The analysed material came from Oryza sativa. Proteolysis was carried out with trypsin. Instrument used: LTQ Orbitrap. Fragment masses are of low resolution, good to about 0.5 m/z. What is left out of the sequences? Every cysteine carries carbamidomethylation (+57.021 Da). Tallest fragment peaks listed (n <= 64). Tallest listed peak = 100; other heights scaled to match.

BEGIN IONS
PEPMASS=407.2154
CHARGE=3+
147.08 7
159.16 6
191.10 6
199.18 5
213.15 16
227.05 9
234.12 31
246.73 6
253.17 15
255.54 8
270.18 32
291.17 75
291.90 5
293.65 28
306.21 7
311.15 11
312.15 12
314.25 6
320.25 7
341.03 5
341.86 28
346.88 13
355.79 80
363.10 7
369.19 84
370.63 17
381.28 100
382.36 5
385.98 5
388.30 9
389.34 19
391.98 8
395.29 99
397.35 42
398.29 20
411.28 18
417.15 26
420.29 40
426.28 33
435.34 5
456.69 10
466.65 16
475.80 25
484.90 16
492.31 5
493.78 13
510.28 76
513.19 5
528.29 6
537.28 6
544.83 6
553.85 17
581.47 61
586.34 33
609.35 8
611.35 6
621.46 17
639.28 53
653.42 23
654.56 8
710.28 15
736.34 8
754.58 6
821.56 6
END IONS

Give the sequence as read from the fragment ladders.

The neutral mass of the precursor (m/z 407.2154, 3+) is 1218.624 Da.

Starting from water plus a proton (19.018), the y series reads from the C-terminus:
y1 147.08: +128.06 = K/Q
y2 234.12: +87.04 = S
y3 381.28: +147.16 = F
y4 510.28: +129.00 = E
y5 639.28: +129.00 = E
Delta mass, final y ion to intact peptide (MH+): 580.35 = residues not identified by this step

b ions: N-terminus first, starting mass one proton (1.007):
b2 270.18: +269.17 = a mass that would fit L/I + R
b3 369.19: +99.01 = V
b5 581.47: +212.28 = a mass that would fit D + P, or L/I + V
b6 710.28: +128.81 = E

Putting the steps together: [269.17 Da]V[212.28 Da]EEFS(K/Q). This is not a full sequence.

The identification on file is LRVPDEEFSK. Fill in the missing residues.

269.17 = LR (calculated 269.185)
212.28 = PD (calculated 212.080)
Calculated mass 1218.624 Da; observed 1218.624 Da.

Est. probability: 99%
Fragment ions: y1 = 147.08, y3(2+) = 191.10, y2 = 234.12, b2-17 = 253.17, b2 = 270.18, b5(2+) = 291.17, y5-18(2+) = 311.15, y5(2+) = 320.25, b6-18(2+) = 346.88, b6(2+) = 355.79, y3-18 = 363.10, b3 = 369.19, y3 = 381.28, y3 13C = 382.36, b7-18(2+) = 411.28, y7-18(2+) = 417.15, b7(2+) = 420.29, y7(2+) = 426.28, y8(2+) = 475.80, b8-18(2+) = 484.90, y4-18 = 492.31, b8(2+) = 493.78, y4 = 510.28, b9-18(2+) = 528.29, b9(2+) = 537.28, y9-18(2+) = 544.83, y9(2+) = 553.85, b5 = 581.47, y5 = 639.28, b6 = 710.28, y6-18 = 736.34